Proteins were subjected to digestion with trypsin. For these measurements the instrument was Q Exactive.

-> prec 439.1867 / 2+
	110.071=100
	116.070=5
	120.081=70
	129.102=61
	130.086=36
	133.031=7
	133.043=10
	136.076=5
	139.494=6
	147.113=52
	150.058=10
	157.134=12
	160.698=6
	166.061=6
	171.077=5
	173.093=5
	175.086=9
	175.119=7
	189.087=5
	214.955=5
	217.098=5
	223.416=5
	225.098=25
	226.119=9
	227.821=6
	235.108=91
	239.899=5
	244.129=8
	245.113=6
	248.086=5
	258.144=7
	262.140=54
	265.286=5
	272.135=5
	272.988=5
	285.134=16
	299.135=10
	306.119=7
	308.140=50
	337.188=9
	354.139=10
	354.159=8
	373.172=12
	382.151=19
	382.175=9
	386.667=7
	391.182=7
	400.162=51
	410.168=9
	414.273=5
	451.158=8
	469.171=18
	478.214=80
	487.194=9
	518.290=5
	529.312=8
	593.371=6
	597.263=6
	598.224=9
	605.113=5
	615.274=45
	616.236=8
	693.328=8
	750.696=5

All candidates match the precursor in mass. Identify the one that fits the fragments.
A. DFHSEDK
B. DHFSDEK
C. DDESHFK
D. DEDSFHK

DFHSEDK, candidate A.

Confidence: 0.99
Annotation:
* 110.071 = immonium H
* 120.081 = immonium F
* 129.102 = y1-H2O
* 130.086 = y1-NH3
* 147.113 = y1
* 225.098 = internal-HS
* 235.108 = a2
* 244.129 = y2-H2O
* 245.113 = y2-NH3
* 262.140 = y2
* 285.134 = internal-FH
* 299.135 = y5-H2O²⁺
* 308.140 = y5²⁺
* 354.139 = internal-HSE
* 373.172 = y3-H2O
* 382.151 = b3-H2O
* 391.182 = y3
* 400.162 = b3
* 469.171 = internal-HSED
* 478.214 = y4
* 487.194 = b4
* 597.263 = y5-H2O
* 598.224 = b5-H2O
* 615.274 = y5
* 616.236 = b5